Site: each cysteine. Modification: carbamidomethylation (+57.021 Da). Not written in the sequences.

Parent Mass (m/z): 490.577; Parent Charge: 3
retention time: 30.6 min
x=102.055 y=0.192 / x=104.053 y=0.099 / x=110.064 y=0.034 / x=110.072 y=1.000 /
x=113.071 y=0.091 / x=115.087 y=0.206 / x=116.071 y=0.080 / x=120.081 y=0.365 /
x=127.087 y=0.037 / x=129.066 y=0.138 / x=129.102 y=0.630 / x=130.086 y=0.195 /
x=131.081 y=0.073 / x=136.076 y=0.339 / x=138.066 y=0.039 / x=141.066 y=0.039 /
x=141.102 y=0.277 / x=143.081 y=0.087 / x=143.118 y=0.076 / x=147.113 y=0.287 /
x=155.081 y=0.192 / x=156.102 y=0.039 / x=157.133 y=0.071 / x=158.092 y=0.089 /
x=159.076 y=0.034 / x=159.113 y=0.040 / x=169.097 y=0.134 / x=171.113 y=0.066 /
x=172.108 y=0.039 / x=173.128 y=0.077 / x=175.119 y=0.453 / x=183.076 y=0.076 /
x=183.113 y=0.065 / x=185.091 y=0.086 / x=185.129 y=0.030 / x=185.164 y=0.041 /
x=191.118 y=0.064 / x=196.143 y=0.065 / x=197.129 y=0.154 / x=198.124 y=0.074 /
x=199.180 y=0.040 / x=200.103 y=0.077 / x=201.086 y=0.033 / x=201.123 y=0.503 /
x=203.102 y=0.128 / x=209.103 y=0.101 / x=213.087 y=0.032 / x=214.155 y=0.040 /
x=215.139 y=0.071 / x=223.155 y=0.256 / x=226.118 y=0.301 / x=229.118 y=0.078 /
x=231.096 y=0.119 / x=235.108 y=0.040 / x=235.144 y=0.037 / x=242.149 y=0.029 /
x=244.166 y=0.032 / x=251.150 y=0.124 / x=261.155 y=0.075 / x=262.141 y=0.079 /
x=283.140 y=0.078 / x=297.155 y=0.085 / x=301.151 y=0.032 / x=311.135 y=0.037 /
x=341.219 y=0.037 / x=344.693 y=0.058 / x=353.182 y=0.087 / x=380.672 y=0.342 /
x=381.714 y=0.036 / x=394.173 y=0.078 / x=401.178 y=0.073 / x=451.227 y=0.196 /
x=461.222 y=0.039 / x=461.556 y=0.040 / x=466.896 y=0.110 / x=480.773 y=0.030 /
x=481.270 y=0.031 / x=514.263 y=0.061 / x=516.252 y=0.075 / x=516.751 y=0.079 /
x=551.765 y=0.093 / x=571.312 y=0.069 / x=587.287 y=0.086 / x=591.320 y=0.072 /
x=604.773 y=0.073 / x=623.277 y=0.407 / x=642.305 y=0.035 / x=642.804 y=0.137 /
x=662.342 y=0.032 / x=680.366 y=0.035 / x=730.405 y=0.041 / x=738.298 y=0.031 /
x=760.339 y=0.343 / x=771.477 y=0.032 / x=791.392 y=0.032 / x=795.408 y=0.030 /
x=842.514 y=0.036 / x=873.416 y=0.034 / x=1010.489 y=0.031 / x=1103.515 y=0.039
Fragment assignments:
immonium E	102.055
immonium H	110.072
immonium F	120.081
a2	141.102
y1-NH3	158.092
b2	169.097
y1	175.119
internal-AAG	200.103
y3²⁺	226.118
b3	297.155
internal-AAGT	301.151
y6²⁺	380.672
y3	451.227
y13³⁺	466.896
y9²⁺	516.252
y9²⁺ iso1	516.751
y10²⁺	551.765
y11²⁺	587.287
y5	623.277
y12-H2O²⁺	642.305
y12-NH3²⁺	642.804
y6	760.339
y7	873.416
Likeliest peptide: APQAAGTIHGDFER (99%)
Calculated monoisotopic mass: 1468.7059 Da; Backbone bonds with an ion: 10 of 13; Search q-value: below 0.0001; From protein: Obg-like ATPase 1 (PANT1444_LOCUS9628, A0A7S0HH91); Position in protein: 337-350; Protein's organism: Phaeocystis antarctica; Stretches of unproven order: G6-T7, G10-D11, F12-E13

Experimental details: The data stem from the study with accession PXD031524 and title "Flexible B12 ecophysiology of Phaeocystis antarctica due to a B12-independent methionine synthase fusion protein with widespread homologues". Organism of origin: Phaeocystis antarctica. Digestion of the proteins employed trypsin. MS instrument: Q Exactive.